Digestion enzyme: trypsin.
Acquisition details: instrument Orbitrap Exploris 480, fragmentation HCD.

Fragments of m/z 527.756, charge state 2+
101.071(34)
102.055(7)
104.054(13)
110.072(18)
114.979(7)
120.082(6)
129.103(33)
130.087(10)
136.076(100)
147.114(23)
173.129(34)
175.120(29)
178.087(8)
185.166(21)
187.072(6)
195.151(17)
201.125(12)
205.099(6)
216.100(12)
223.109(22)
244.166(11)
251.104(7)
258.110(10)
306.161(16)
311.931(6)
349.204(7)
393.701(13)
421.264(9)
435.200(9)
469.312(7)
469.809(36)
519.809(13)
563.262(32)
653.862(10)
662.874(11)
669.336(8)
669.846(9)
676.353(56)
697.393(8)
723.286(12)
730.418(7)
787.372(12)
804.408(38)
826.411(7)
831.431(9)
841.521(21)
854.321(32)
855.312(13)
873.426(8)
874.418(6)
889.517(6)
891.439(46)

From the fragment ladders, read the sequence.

The neutral mass calculated from the precursor m/z 527.756 and charge 2+ is 1053.497 Da.

With water plus a proton (19.018) as the starting point, the y ladder from the C-terminus reads:
y1 175.120: +156.102 = R
y2 306.161: +131.041 = M
y3 435.200: +129.039 = E
y4 563.262: +128.062 = Q
y5 676.353: +113.091 = L/I
y6 804.408: +128.055 = Q
y7 891.439: +87.031 = S
From the final y ion to the whole peptide (MH+): 163.07 = Y

The peptide YSQLQEMR is the match, with a theoretical mass of 1053.491 Da. The steps do not tell L from I, so the letters chosen there are not shown by the ladders.

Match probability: 0.99
Identified fragments: y1 at 175.120 | y2 at 306.161 | y3 at 435.200 | y4 at 563.262 | y5 at 676.353 | y6 at 804.408 | y7 at 891.439 | b2 at 251.104 | y6-H2O^2 at 393.701 | y7-H2O at 873.426 | y7-NH3 at 874.418 | a2 at 223.109 | SQ internal at 216.100 | QE internal at 258.110 | imm Q at 101.071 | imm E at 102.055 | imm M at 104.054 | imm Y at 136.076